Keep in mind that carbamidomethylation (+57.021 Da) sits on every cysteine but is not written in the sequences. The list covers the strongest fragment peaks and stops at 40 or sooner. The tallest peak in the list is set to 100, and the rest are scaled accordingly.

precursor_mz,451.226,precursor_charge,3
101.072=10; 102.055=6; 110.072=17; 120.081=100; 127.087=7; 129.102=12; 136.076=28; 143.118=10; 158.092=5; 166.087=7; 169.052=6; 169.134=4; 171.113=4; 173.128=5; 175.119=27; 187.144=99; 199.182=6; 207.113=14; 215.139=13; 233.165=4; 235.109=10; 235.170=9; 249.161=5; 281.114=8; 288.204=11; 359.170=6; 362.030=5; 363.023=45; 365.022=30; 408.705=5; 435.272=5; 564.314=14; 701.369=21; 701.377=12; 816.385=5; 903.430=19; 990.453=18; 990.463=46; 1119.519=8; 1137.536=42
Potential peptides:
#1 TLFSSDHELFR 99%
Modified residues: none | Explained intensity: 62% | Bonds covered: 8 of 10 | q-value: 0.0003 | Measured neutral mass: 1350.656 Da | Residues whose order the peaks leave open: T1-L2, L9-F10
Peak identities: 102.06 Imm-E, 110.07 Imm-H, 120.08 Imm-F, 158.09 y1-NH3, 175.12 y1, 187.14 a2, 207.11 int(FS-CO), 215.14 b2, 235.11 int(FS), 408.71 y6 2+, 435.27 y3, 564.31 y4, 701.38 y5, 903.43 y7, 990.46 y8, 1119.52 y9-H2O, 1137.54 y9

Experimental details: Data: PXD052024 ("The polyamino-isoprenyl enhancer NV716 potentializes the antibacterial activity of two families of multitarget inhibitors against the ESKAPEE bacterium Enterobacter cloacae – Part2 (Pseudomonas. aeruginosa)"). The sample is from Pseudomonas aeruginosa BWHPSA046. For digestion, trypsin was used. The experiment used Q Exactive Plus as its mass spectrometer. Where isotope peaks gave a fragment's charge, it was converted to its singly charged m/z.